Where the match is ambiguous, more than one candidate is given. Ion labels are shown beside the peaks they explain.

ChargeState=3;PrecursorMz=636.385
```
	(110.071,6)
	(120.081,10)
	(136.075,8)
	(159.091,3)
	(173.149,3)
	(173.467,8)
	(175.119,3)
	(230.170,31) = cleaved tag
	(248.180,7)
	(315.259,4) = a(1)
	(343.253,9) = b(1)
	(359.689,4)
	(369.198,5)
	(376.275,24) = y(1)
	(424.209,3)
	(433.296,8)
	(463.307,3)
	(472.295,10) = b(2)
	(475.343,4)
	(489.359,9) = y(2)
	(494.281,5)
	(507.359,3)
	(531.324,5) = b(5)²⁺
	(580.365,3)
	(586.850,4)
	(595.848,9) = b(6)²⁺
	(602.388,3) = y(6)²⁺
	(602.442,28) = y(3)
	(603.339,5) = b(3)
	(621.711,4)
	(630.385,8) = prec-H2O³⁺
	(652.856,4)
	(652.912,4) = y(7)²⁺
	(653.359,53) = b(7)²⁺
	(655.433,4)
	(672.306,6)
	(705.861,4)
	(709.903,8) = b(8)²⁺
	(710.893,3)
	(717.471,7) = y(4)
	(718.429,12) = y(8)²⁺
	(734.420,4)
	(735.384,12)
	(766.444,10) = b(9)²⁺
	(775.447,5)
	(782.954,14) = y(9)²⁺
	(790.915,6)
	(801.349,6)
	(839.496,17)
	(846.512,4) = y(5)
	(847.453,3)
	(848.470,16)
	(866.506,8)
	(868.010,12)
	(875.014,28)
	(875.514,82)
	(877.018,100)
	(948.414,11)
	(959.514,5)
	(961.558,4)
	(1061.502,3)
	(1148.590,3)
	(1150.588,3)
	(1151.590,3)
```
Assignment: [+229.1629]-LEMTK[+229.1629]EDLLK[+229.1629]
ID confidence: 0.99
Monoisotopic mass: 1906.1418 Da | Matched intensity: 36% | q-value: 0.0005 | From protein: threonine--tRNA ligase (CTHT_0048800, G0SB41) | Location: 210-219 | Species: Chaetomium thermophilum | Residues the ladder does not order: none

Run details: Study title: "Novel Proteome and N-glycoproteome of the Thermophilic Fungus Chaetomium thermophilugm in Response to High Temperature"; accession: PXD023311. The biological material was derived from Thermochaetoides thermophila. Conditions of this sample: strain: CGMCC 3.17990; material: mycelium; medium: CCM medium; time: 3 days growth; temperature: 30, 50 and 55 °C mixed in one TMT set; fraction: 5. The digesting enzyme was trypsin. Setup: Q Exactive Plus, HCD.